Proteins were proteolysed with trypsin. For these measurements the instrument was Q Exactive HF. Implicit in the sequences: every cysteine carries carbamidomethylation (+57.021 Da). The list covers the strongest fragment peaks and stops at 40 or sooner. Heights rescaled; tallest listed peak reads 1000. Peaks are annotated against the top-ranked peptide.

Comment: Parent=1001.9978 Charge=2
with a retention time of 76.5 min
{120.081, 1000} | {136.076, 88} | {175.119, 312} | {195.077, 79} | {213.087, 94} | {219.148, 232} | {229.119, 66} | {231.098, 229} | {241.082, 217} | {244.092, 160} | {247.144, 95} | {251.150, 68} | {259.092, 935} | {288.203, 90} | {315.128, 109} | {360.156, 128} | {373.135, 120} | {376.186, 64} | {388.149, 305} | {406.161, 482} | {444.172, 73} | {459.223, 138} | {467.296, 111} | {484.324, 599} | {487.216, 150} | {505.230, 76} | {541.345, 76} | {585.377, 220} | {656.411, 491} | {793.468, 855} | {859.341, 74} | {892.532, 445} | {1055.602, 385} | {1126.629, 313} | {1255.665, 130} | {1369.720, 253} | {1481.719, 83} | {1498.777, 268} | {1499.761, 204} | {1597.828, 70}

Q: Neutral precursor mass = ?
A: 2001.981 Da, calculated as (m/z − 1.00728) × 2.

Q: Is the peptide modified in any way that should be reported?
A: Modifications to report: none.

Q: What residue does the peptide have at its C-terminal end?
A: The residue is arginine (R).

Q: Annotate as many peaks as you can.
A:
ion	m/z
imm(F)	120.081
b2	259.092
y7	793.468
y4	484.324
y6	656.411
b3	406.161
y8	892.532
y9	1055.602
y10	1126.629
y1	175.119
b3-H2O	388.149
y13	1498.777
y12	1369.720
internal-FV-CO	219.148
a2	231.098
y5	585.377
b2-H2O	241.082
internal-EN	244.092
b4-H2O	487.216
y11	1255.665
internal-ENE	373.135
y4-NH3	467.296
internal-NEA	315.128
internal-FV	247.144
y2	288.203
imm(Y)	136.076
b4	505.230
b7-H2O	859.341
internal-ENEA	444.172
y14	1597.828
internal-VE	229.119
internal-EFV	376.186

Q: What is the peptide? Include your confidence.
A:
* EEFVENEAYVHATPVIR (confidence 99%)

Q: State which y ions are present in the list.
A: y1, y2, y4, y5, y6, y7, y8, y9, y10, y11, y12, y13 and y14.

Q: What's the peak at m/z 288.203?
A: The peak at m/z 288.203 is assigned to y2, which represents the last 2 residues (IR), charge 1+.

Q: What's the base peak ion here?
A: The peak at m/z 120.081 comes from imm(F), that is, the immonium ion of phenylalanine.